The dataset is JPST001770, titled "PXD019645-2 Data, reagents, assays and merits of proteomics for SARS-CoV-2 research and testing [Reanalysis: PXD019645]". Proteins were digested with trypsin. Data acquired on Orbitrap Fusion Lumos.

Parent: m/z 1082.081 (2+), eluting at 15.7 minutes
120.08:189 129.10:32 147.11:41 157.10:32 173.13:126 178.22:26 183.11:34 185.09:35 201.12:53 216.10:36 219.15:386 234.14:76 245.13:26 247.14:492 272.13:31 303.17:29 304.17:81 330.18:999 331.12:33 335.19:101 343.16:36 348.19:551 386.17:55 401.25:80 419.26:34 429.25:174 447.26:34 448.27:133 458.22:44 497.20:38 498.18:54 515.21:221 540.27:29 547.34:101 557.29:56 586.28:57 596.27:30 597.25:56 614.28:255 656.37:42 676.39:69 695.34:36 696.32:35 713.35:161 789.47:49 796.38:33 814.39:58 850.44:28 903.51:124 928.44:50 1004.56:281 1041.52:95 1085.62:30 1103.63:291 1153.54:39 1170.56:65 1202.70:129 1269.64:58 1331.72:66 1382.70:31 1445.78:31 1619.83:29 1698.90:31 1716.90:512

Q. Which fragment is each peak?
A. 147.11 [y1+ +K], 234.14 [y2+ +S], 335.19 [y3+ +T], 448.27 [y4+ +L], 547.34 [y5+ +V], 676.39 [y6+ +E], 789.47 [y7+ +L], 903.51 [y8+ +N], 1004.56 [y9+ +T], 1103.63 [y10+ +V], 1202.70 [y11+ +V], 1445.78 [y13+ +NE], 1619.83 [y15+ +SS], 1716.90 [y16+ +P], 247.14 [b2+ +FV], 348.19 [b3+ +T], 447.26 [b4+ +V], 129.10 [y1-H2O+], 1085.62 [y10-H2O+], 1698.90 [y16-H2O+], 850.44 [y16-NH3++], 330.18 [b3-H2O+], 429.25 [b4-H2O+], 219.15 [a2+], 419.26 [a4+], 157.10 [int PS-CO], 173.13 [int VT-CO], 183.11 [int VT-H2O], 185.09 [int PS], 201.12 [int VT], 216.10 [int TN], 272.13 [int PSS], 331.12 [int SNE], 343.16 [int NEV], 386.17 [int PSSN], 458.22 [int TNLE], 515.21 [int PSSNE], 614.28 [int PSSNEV], 120.08 [immonium F]

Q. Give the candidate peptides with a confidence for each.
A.
  FVTVPSSNEVVTNLEVLTSK - 99%

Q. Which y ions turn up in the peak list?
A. y1, y2, y3, y4, y5, y6, y7, y8, y9, y10, y11, y13, y15 and y16.

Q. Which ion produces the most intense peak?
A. For m/z 330.18, the assignment is b3-H2O+: the first 3 residues (FVT), charge 1+ after loss of water.